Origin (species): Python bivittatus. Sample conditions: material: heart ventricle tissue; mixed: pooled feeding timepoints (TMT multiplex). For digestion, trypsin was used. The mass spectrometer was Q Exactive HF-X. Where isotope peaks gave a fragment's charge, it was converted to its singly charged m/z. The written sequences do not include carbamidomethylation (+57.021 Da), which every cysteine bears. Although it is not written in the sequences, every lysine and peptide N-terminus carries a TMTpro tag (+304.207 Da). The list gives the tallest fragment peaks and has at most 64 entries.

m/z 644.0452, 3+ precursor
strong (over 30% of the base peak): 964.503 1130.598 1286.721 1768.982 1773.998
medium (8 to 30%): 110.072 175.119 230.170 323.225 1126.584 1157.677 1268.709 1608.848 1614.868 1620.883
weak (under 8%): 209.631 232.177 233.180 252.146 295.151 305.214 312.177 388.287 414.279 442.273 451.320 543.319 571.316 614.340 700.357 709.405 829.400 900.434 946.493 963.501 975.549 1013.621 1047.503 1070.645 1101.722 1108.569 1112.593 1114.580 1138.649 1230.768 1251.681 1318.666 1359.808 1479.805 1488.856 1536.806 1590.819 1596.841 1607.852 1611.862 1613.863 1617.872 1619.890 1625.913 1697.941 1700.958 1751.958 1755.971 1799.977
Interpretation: HEEEAFKK
Estimated probability: 90%
Lower-ranked matches: -
Modifications: only the fixed ones; Molecular formula: C69[13C]21H143N15[15N]6O24; Calculated mass: 1929.1141 Da; Precursor error: -0.2 ppm; Share of listed intensity explained: 10%; Bonds covered: 7 of 7; Observed mass: 1929.114 Da; Residues the ladder does not order: none
Labelled peaks:
110.072  imm H
451.320  y(1)
305.214  tag ion
442.273  b(1)
1488.856  y(7)
1479.805  b(7)
829.400  b(4)
1101.722  y(4)
700.357  b(3)
571.316  b(2)
900.434  b(5)
414.279  a(1)
1047.503  b(6)
1359.808  y(6)
1230.768  y(5)
543.319  a(2)